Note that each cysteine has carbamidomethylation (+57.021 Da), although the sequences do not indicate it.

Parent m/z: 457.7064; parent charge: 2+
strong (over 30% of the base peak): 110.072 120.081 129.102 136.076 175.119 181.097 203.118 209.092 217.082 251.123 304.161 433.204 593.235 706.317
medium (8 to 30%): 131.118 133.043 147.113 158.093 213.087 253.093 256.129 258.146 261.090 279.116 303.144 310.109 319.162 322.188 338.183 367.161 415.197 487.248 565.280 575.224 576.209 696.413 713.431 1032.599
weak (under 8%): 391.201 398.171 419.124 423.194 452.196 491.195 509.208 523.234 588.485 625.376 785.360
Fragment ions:
m/z 175.119: y1+
m/z 304.161: y2+
m/z 433.204: y3+
m/z 593.235: y4+
m/z 706.317: y5+
m/z 209.092: b2+
m/z 158.093: y1-NH3+
m/z 415.197: y3-H2O+
m/z 575.224: y4-H2O+
m/z 576.209: y4-NH3+
m/z 785.360: y6-H2O+
m/z 181.097: a2+
m/z 419.124: int CEE
m/z 133.043: Imm-C(cam)
Candidate: [-17.0265]-QPLCEER
ID confidence: 0.99
Modified residues: cyclisation to pyroglutamate on the N-terminus
Error: +2.1 ppm
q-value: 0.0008
Precursor neutral mass: 913.398 Da

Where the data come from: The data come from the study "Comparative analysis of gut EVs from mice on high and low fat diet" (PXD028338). organism=Mus musculus. Protein cleavage by trypsin. Note that the instrument was Q Exactive HF.